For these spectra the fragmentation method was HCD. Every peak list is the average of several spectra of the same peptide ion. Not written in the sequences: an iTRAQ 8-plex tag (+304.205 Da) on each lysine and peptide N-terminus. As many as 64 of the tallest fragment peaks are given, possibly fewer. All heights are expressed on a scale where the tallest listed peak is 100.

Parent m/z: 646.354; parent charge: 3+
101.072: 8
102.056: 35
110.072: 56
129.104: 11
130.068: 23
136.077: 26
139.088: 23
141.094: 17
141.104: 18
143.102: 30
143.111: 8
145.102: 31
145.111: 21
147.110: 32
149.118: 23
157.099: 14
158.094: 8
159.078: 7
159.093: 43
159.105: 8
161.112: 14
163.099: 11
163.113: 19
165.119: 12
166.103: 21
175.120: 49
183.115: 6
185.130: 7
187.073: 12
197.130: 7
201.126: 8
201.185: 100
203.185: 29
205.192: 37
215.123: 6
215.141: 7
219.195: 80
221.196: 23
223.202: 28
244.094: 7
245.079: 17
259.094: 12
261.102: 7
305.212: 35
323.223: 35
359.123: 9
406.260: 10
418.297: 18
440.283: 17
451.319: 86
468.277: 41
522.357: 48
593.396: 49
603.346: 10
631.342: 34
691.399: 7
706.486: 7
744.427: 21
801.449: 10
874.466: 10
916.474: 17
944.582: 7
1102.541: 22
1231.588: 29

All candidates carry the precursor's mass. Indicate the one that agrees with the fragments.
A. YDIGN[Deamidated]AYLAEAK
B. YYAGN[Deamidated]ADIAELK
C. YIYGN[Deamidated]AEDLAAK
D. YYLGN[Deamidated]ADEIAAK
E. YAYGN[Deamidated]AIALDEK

Choice D (YYLGN[Deamidated]ADEIAAK). Matched b and y ions: 4 for A, 3 for B, 9 for C, 11 for D and 2 for E.

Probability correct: 99%
What each peak is: 102.06 is imm(E) | 136.08 is imm(Y) | 244.09 is internal GN[Deamidated]A | 305.21 is intact tag | 359.12 is internal GN[Deamidated]AD | 440.28 is a1 | 451.32 is y1 | 468.28 is b1 | 522.36 is y2 | 593.40 is y3 | 603.35 is a2 | 631.34 is b2 | 706.49 is y4 | 744.43 is b3 | 801.45 is b4 | 916.47 is b5 | 1102.54 is b7 | 1231.59 is b8